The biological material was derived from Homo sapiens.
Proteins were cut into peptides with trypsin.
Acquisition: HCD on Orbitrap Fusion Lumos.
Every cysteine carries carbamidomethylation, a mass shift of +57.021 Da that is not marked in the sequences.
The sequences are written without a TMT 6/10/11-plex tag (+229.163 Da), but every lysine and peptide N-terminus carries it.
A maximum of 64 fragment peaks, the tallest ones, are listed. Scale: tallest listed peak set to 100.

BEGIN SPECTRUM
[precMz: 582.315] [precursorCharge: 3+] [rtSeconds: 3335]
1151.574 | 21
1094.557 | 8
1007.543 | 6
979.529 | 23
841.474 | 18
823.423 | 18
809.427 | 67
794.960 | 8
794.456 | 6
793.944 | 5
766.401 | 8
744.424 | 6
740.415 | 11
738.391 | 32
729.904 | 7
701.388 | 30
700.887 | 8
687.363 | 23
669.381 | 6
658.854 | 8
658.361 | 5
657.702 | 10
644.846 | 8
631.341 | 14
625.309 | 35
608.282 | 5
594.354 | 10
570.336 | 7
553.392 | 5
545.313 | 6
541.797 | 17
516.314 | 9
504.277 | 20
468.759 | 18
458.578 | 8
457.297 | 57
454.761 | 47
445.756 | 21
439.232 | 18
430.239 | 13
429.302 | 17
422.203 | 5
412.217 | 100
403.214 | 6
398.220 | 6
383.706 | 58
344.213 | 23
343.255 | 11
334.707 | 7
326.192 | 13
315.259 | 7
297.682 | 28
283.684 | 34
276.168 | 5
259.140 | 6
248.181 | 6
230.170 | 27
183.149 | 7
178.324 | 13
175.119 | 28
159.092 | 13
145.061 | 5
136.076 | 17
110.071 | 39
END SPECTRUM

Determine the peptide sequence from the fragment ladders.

Precursor neutral mass is 1743.923 Da (m/z 582.315, charge state 3+).

y series, C-terminal end first, starting from the mass of water plus a proton (19.018):
y1 175.119: +156.101 = R
y2 276.168: +101.049 = T
y3 439.232: +163.064 = Y
y4 625.309: +186.077 = W
y5 738.391: +113.082 = L/I
y6 809.427: +71.036 = A
y8 979.529: +170.102 = maybe A + V, or G + L/I; order not shown
y9 1094.557: +115.028 = D
y10 1151.574: +57.017 = G
Taking the last y ion from MH+ leaves 593.36 = a gap, left open

b series, reading in from the N-terminus, initial value a proton (1.007):
b1 344.213: +343.206 = N with the terminal +229.16
b2 457.297: +113.084 = L/I
b3 594.354: +137.057 = H
b5 766.401: +172.047 = maybe D + G; order not shown
b6 823.423: +57.022 = G
b8 1007.543: +184.120 = maybe A + L/I; order not shown

Joining the ladders at b 823.423 and y 809.427: 113.09 = L/I

Matched peptide: NLHGDGIALWYTR. Calculated mass: 1743.926 Da. Telling L from I takes more than these masses.

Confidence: high, 99%
Labelled peaks: imm. H at 110.07, imm. Y at 136.08, imm. W at 159.09, y(1) at 175.12, tag ion at 230.17, y(2)-NH3 at 259.14, y(2) at 276.17, b(3)++ at 297.68, b(4)++ at 326.19, b(1) at 344.21, b(5)++ at 383.71, b(6)-H2O++ at 403.21, b(6)++ at 412.22, y(3)-NH3 at 422.20, a(2) at 429.30, y(3) at 439.23, b(2) at 457.30, b(7)++ at 468.76, b(8)++ at 504.28, b(3) at 594.35, y(4)-NH3 at 608.28, y(4) at 625.31, b(10)-H2O++ at 644.85, y(5) at 738.39, b(5) at 766.40, y(6) at 809.43, b(6) at 823.42, y(8) at 979.53, b(8) at 1007.54, y(9) at 1094.56, y(10) at 1151.57